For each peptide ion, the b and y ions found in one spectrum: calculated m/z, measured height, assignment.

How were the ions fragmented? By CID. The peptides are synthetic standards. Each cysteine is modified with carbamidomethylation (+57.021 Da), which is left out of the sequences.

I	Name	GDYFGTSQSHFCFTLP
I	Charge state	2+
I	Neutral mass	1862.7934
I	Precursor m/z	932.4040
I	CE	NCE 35
mass/charge	rel. int. (%)	assignment
330.202	3	y3
336.119	2	b3
477.271	5	y4
483.187	2	b4
540.209	2	b5
540.723	2	b10^2
614.257	1	b11^2
637.301	2	y5
641.257	5	b6
691.314	3	y12^2
694.272	4	b12^2
728.289	7	b7
764.848	7	y13^2
767.806	19	b13^2
784.370	15	y6
818.330	100	b14^2
846.380	6	y14^2
856.347	3	b8
921.429	3	y7
943.379	1	b9
1008.461	7	y8
1080.438	5	b10
1136.519	3	y9
1223.551	9	y10
1227.506	9	b11
1324.599	2	y11
1381.620	8	y12
1387.537	22	b12
1528.689	1	y13
1534.606	21	b13
1635.653	42	b14
1748.737	12	b15

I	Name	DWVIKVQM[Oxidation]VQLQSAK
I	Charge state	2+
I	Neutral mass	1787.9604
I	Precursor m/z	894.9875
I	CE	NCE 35
mass/charge	rel. int. (%)	assignment
302.114	21	b2
305.182	9	y3
387.229	1	y7^2
401.182	38	b3
433.241	8	y4
435.248	1	b7^2
460.747	1	y8^2
508.765	1	b8^2
514.266	16	b4
524.776	2	y9^2
546.325	14	y5
558.299	2	b9^2
574.311	1	y10^2
622.329	5	b10^2
638.358	39	y11^2
642.361	6	b5
674.383	21	y6
694.900	45	y12^2
741.429	40	b6
744.434	22	y13^2
773.452	22	y7
786.416	8	b13^2
837.474	100	y14^2
869.488	28	b7
920.487	19	y8
1016.523	9	b8
1048.546	54	y9
1115.592	11	b9
1147.614	65	y10
1243.650	12	b10
1275.709	36	y11
1356.734	12	b11
1388.793	13	y12
1484.793	10	b12
1487.861	2	y13
1571.825	5	b13
1642.862	4	b14

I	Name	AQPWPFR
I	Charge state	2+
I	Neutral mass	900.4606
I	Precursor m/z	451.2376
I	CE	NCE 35
mass/charge	rel. int. (%)	assignment
175.119	1	y1
200.103	33	b2
297.156	1	b3
303.163	1	y4^2
322.187	1	y2
351.690	89	y5^2
415.719	1	y6^2
419.240	3	y3
483.235	1	b4
580.288	1	b5
605.319	1	y4
702.372	100	y5
727.356	1	b6